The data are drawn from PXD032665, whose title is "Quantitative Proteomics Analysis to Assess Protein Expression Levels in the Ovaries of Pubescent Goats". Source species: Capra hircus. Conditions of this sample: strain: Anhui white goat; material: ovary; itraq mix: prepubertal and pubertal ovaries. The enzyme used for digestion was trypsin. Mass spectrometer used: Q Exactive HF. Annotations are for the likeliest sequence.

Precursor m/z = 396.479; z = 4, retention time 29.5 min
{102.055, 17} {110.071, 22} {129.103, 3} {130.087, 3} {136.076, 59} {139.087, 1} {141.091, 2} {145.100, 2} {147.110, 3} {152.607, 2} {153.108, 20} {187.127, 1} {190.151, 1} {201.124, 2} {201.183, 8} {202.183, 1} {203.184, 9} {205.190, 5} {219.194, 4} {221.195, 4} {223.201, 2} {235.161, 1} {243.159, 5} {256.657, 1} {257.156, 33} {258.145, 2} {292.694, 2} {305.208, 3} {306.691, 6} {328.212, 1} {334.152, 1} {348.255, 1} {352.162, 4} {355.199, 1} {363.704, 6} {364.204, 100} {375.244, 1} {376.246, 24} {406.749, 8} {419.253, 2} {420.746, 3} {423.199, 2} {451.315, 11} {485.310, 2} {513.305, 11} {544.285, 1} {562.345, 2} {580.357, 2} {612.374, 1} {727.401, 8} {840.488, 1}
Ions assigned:
451.315 y1+ +K(itraq8)
580.357 y2+ +E
376.246 b1+ +(itraq8)-A
513.305 b2+ +H
257.156 b2++
612.374 b3+ +V
306.691 b3++
727.401 b4+ +D
364.204 b4++
840.488 b5+ +I
420.746 b5++
562.345 y2-H2O+
363.704 y3-NH3++
355.199 b4-H2O++
348.255 a1+
485.310 a2+
352.162 HVD internal
102.055 immonium E
110.071 immonium H
136.076 immonium Y
Rank 1: (itraq8)-AHVDIYEK(itraq8)
Confidence in the match: high, 99%
Competing matches: n/a
Elemental formula: C58[13C]14H115N17[15N]2O20; Theoretical neutral mass: 1581.8976 Da; Backbone bonds with an ion: 7 of 7; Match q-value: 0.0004